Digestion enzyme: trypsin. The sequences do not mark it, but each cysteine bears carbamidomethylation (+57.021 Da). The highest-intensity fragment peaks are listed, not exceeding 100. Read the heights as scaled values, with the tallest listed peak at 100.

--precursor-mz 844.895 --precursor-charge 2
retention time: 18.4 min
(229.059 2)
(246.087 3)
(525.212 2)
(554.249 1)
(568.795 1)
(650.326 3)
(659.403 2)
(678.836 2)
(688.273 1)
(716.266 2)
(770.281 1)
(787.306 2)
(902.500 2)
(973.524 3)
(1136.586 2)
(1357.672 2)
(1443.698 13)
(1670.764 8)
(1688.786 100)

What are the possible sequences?
NMSGYYAQDKEAALK (high)

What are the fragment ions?
b2-17 229.059
b2 246.087
y10(2+) 568.795
y11(2+) 650.326
y6 659.403
y12(2+) 678.836
a6 688.273
b6 716.266
b7-17 770.281
b7 787.306
y9 973.524
y10 1136.586
y13 1443.698
p 1688.786

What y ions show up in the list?
y6, y9, y10, y11, y12 and y13.